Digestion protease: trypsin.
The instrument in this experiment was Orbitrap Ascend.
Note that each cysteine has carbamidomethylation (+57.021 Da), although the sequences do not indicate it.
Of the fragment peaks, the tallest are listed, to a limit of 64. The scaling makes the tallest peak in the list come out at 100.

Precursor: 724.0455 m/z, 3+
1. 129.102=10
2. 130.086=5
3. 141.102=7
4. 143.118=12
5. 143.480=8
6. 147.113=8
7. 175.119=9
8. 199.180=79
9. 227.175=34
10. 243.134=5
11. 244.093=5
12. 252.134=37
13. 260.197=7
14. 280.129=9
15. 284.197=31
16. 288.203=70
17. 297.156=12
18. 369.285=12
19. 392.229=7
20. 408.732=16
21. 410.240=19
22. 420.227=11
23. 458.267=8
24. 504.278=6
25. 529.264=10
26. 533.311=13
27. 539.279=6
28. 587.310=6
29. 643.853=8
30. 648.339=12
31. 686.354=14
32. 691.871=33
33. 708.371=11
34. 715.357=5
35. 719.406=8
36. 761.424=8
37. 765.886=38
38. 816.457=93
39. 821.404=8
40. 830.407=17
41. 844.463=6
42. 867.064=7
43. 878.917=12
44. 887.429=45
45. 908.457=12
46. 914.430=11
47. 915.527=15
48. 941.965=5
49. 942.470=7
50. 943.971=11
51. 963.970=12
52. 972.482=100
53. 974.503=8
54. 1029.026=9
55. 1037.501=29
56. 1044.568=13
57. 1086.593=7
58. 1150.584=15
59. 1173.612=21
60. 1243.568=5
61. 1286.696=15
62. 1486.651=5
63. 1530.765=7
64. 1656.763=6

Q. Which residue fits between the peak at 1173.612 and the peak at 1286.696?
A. With a residue mass of 113.084, leucine or isoleucine (L/I) matches the gap of 113.084.

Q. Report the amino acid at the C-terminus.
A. The residue is arginine (R).

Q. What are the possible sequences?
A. ILGLNEDEIEEVPSKTDLR [0.99]

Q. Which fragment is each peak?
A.
y1+: 175.119
y2+: 288.203
y4+: 504.278
y6+: 719.406
y7+: 816.457
y7++: 408.732
y8+: 915.527
y8++: 458.267
y9+: 1044.568
y10+: 1173.612
y10++: 587.310
y11+: 1286.696
y11++: 643.853
y12++: 708.371
y13+: 1530.765
y13++: 765.886
y14++: 830.407
y15++: 887.429
y16++: 943.971
y17++: 972.482
y18++: 1029.026
y18+++: 686.354
b2+: 227.175
b3+: 284.197
b17++: 941.965
y14-H2O++: 821.404
y15-NH3++: 878.917
y17-NH3++: 963.970
a2+: 199.180
int EI: 243.134
int NE: 244.093
int PSKTD: 529.264
b17++ 13C: 942.470